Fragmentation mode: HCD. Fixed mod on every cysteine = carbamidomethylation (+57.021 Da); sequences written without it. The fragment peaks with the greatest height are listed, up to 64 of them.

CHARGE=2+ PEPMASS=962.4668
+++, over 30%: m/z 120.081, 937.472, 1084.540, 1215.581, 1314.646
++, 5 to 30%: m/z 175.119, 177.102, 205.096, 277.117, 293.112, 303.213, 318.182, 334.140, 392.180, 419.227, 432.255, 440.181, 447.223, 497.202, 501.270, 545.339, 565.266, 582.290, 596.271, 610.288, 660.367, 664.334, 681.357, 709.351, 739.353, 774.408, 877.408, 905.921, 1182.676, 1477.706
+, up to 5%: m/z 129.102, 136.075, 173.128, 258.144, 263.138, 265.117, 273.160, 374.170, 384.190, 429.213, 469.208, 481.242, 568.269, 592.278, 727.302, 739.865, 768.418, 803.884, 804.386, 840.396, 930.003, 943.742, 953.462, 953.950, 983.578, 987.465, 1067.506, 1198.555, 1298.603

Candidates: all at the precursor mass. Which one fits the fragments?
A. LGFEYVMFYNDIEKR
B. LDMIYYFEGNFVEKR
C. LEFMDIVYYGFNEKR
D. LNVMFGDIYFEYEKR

Chosen: A (LGFEYVMFYNDIEKR). Count the b and y ions that match: 21 for A, 4 for B, 4 for C and 4 for D.

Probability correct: 0.99
Labelled peaks: {"175.119": "y1", "303.213": "y2", "432.255": "y3", "545.339": "y4", "660.367": "y5", "774.408": "y6", "937.472": "y7", "1084.540": "y8", "1215.581": "y9", "1314.646": "y10", "1477.706": "y11", "739.353": "y11++", "803.884": "y12++", "877.408": "y13++", "905.921": "y14++", "318.182": "b3", "447.223": "b4", "610.288": "b5", "709.351": "b6", "840.396": "b7", "987.465": "b8", "1067.506": "y8-NH3", "1198.555": "y9-NH3", "429.213": "b4-H2O", "592.278": "b5-H2O", "419.227": "a4", "582.290": "a5", "681.357": "a6", "953.462": "parent-H2O++", "953.950": "parent-NH3++", "177.102": "internal GF-CO", "205.096": "internal GF", "258.144": "internal EK", "263.138": "internal YV", "265.117": "internal EY-CO", "277.117": "internal FE", "293.112": "internal EY", "334.140": "internal GFE", "374.170": "internal EYV-H2O", "392.180": "internal EYV", "440.181": "internal FEY", "497.202": "internal GFEY", "120.081": "imm F", "136.075": "imm Y", "804.386": "y12++ iso1"}